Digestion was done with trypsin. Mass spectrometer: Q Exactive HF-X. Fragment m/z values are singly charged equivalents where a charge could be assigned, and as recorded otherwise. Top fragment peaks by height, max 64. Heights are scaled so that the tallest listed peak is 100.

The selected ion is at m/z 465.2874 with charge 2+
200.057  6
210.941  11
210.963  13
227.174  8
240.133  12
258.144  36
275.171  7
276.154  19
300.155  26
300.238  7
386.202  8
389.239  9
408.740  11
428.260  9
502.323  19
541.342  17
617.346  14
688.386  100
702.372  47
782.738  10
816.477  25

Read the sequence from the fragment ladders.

The precursor m/z of 465.2874 at charge 2+ translates to a neutral mass of 928.560 Da.

y ions, from the C-terminus, starting at water plus a proton (19.018):
y2 276.154: +257.136 = a gap that fits A + W, or E + K, or R + T (order open)
y3 389.239: +113.085 = L/I
y4 502.323: +113.084 = L/I
y5 617.346: +115.023 = D
y6 688.386: +71.040 = A
y7 816.477: +128.091 = K
What remains between the final y ion and the whole peptide (MH+)? 113.09 = L/I

Sequence with mass gaps: LKADLL[gap 257.136]. L is written for L/I.

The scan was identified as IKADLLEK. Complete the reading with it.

Gap 257.136 -> EK (257.138)
Total: 928.559 Da calculated, 928.560 Da from the precursor.

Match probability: 0.99
Fragment ions: 276.154 (y2 +EK), 389.239 (y3 +L), 502.323 (y4 +L), 617.346 (y5 +D), 688.386 (y6 +A), 816.477 (y7 +K), 408.740 (y7++), 541.342 (b5), 258.144 (y2-H2O), 227.174 (internal LL), 300.155 (internal ADL)